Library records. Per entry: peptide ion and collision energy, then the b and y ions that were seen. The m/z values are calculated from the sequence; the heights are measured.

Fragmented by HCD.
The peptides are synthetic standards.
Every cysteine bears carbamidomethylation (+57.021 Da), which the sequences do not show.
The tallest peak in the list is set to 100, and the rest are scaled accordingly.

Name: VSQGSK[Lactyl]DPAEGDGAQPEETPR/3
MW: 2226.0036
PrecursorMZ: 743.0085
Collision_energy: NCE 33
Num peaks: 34
175.119 11 y1
187.108 2 b2
272.172 8 y2
315.166 1 b3
316.156 2 y5++
330.172 1 b6++
364.682 21 y6++
372.188 2 b4
373.219 9 y3
387.685 2 b7++
436.211 4 b8++
459.220 1 b5
471.730 2 b9++
502.262 11 y4
536.251 1 b10++
631.305 8 y5
650.786 1 b13++
659.336 3 b6
727.331 2 y14++
728.357 100 y6
774.363 17 b7
856.416 13 y7
927.453 3 y8
942.453 6 b9
984.474 7 y9
1071.495 5 b10
1099.501 3 y10
1156.523 9 y11
1243.544 1 b12
1285.566 4 y12
1300.565 2 b13
1356.603 1 y13
1371.602 2 b14
1453.655 1 y14

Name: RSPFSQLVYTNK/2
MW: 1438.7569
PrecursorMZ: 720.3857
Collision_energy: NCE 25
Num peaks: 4
362.203 33 y3
525.267 33 y4
915.505 100 b8
1078.568 33 b9

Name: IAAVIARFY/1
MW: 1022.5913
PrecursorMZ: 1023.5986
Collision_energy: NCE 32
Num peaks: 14
185.128 22 b2
256.166 74 b3
329.150 12 y2
355.234 100 b4
468.318 25 b5
485.251 12 y3
539.355 10 b6
556.288 13 y4
669.372 7 y5
695.456 75 b7
768.440 3 y6
839.477 5 y7
842.525 22 b8
910.515 3 y8

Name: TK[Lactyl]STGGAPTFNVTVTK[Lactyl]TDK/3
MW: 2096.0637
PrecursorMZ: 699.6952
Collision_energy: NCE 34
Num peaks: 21
147.113 6 y1
262.140 5 y2
302.171 42 b2
363.187 23 y3
386.695 5 b8++
389.203 10 b3
437.219 7 b9++
490.251 3 b4
563.304 24 y4
604.294 5 b6
664.351 54 y5
675.331 31 b7
711.877 4 y12++
763.420 39 y6
864.467 100 y7
873.431 10 b9
963.536 25 y8
1077.579 28 y9
1134.543 4 b11
1224.647 7 y10
1325.695 5 y11

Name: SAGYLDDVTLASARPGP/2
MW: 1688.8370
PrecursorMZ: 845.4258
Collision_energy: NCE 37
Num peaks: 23
116.071 5 y1
159.076 28 b2
173.092 11 y2
216.098 56 b3
270.145 47 y3
379.161 20 b4
426.246 13 y4
492.245 7 b5
497.283 15 y5
584.315 47 y6
607.272 3 b6
655.352 62 y7
656.349 10 y13++
722.299 3 b7
768.436 44 y8
869.484 100 y9
968.552 40 y10
1083.579 34 y11
1198.606 63 y12
1311.690 33 y13
1420.707 2 b14
1474.754 2 y14
1531.775 2 y15

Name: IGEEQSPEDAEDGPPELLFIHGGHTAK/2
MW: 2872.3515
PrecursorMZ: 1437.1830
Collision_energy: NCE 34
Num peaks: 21
171.113 7 b2
300.155 17 b3
319.198 11 y3
429.198 18 b4
456.257 14 y4
513.278 16 y5
557.257 14 b5
570.299 58 y6
644.289 20 b6
707.358 100 y7
820.442 30 y8
967.511 49 y9
985.411 10 b9
1080.595 24 y10
1115.542 30 y21++
1159.058 10 y22++
1193.679 17 y11
1419.774 40 y13
1516.827 28 y14
1573.849 77 y15
1688.875 9 y16

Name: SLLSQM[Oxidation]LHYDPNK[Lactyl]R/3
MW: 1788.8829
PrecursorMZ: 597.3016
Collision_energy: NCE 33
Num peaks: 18
175.119 20 y1
201.123 47 b2
293.669 1 y4++
314.207 4 b3
375.235 2 y2
489.278 4 y3
501.244 13 y7++
557.786 5 y8++
586.331 100 y4
631.303 8 y9++
695.333 5 y10++
701.358 19 y5
738.849 38 y11++
795.391 28 y12++
864.421 36 y6
1001.480 34 y7
1114.564 12 y8
1261.599 2 y9

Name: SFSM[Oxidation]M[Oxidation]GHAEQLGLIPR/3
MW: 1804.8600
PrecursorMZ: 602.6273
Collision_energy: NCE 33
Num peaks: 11
175.119 48 y1
249.674 14 y4++
272.172 4 y2
322.140 4 b3
498.340 36 y4
555.361 100 y5
569.718 8 b10++
626.260 5 b11++
654.771 6 b12++
668.445 58 y6
1138.429 13 b10